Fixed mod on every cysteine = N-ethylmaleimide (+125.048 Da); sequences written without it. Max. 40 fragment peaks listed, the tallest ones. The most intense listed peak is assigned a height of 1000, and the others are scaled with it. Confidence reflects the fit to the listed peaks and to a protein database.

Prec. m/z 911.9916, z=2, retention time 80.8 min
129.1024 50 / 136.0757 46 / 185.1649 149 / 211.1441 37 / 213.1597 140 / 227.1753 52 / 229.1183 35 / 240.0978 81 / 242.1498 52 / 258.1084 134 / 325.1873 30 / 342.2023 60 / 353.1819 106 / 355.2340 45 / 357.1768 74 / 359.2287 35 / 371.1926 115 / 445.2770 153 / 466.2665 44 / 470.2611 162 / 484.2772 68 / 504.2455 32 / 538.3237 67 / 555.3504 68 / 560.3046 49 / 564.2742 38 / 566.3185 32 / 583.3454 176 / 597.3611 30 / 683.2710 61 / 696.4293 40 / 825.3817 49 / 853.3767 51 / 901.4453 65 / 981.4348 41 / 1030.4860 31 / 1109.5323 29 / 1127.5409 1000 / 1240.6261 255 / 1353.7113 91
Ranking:
1) LVEQLLPECLDGLQK [90%]
Chemical formula: C81H135N19O26S | Mass error: +7.7 ppm | Intensity explained: 89% | Cleavages seen: 9 of 14 | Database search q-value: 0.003 | Neutral mass: 1821.969 Da
Peak identities: y4 at 445.28 | y5 at 560.30 | y7 at 901.45 | y8 at 1030.49 | y9 at 1127.54 | y9++ at 564.27 | y10 at 1240.63 | y11 at 1353.71 | b2 at 213.16 | b3 at 342.20 | b4 at 470.26 | b5 at 583.35 | b6 at 696.43 | y1-H2O at 129.10 | y9-H2O at 1109.53 | b5-NH3 at 566.32 | a2 at 185.16 | a5 at 555.35 | LP internal at 211.14 | LL internal at 227.18 | VE internal at 229.12 | EQ-H2O internal at 240.10 | QL internal at 242.15 | EQ internal at 258.11 | EQL-H2O internal at 353.18 | QLL internal at 355.23 | VEQ internal at 357.18 | EQL internal at 371.19 | EQLL internal at 484.28 | PECLD internal at 683.27

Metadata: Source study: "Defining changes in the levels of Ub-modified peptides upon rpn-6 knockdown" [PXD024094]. The sample material stems from Caenorhabditis elegans. Sample details: material: whole worms; genotype: wild type; time: day 5 of adulthood; extract: diGly (K-ε-GG) peptide enrichment; treatment: vector RNAi (control). Enzyme: trypsin. Fragmentation by HCD; spectra measured on Q Exactive HF.